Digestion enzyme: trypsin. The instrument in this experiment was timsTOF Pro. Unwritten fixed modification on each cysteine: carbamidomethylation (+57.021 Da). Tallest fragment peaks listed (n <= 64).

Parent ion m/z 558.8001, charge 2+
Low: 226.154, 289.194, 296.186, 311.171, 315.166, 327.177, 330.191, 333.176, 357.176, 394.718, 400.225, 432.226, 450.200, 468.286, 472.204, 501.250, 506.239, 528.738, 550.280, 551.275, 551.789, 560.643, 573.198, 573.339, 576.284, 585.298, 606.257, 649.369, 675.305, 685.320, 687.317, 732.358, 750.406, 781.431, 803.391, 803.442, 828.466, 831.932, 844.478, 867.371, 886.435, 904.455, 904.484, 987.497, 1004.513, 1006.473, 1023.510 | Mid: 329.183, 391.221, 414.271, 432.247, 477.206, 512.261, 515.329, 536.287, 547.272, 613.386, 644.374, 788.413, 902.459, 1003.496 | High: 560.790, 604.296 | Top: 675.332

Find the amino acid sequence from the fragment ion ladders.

The uncharged mass of the precursor at m/z 558.8001 (2+) is 1115.586 Da.

We read the y series from the C-terminus, starting from water plus a proton (19.018):
y ion 333.176: +314.158 = a gap that could be K + W
y ion 432.247: +99.071 = V
y ion 547.272: +115.025 = D
y ion 604.296: +57.024 = G
y ion 675.332: +71.036 = A
y ion 788.413: +113.081 = L/I
y ion 902.459: +114.046 = N
y ion 1003.496: +101.037 = T
Spacing between the final y ion and MH+: 113.10 = L/I

From these steps alone: LTNLAGDV{314.158}. L = Leu or Ile.

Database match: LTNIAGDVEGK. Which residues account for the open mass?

314.158: EGK, 314.159 by calculation
Whole peptide: calculated 1115.582 Da, measured 1115.586.

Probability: 99%
Peak assignments: 333.176 (y3) | 432.247 (y4) | 547.272 (y5) | 604.296 (y6) | 675.332 (y7) | 788.413 (y8) | 394.718 (y8^2) | 902.459 (y9) | 1003.496 (y10) | 329.183 (b3) | 315.166 (y3-18) | 311.171 (b3-18) | 550.280 (p-17^2) | 357.176 (internal IAGD)